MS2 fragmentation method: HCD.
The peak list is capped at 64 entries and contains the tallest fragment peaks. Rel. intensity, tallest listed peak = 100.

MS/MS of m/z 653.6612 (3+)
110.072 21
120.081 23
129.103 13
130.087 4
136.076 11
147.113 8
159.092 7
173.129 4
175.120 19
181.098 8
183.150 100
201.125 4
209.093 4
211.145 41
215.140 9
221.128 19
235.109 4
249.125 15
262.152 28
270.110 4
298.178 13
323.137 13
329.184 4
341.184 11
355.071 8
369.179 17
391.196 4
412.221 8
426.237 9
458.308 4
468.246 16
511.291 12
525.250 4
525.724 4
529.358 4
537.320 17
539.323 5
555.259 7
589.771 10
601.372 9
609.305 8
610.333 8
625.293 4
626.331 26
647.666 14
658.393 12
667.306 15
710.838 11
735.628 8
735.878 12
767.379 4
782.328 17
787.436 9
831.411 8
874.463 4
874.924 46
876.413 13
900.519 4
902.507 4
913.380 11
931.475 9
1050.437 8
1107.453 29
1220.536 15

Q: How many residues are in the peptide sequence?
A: 18 residues in total.

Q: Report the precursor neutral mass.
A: Evaluating 3 × (m/z − 1.00728) gives 1957.962 Da.

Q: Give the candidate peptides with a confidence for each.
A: PLSGAITVIGHMDFEESR
Assignment confidence: 99%

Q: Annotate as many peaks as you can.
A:
y1 175.120
y2 262.152
y3 391.196
y5 667.306
y6 782.328
y7 913.380
y8 1050.437
y8^2+ 525.724
y9 1107.453
y10 1220.536
y12^2+ 710.838
y13^2+ 767.379
y15^2+ 831.411
y16^2+ 874.924
y17^2+ 931.475
b2 211.145
b3 298.178
b5 426.237
b6 539.323
a2 183.150
precursor-H2O^3+ 647.666
LS-CO internal 173.129
LS internal 201.125
IT internal 215.140
LSGA internal 329.184
immonium H 110.072
immonium F 120.081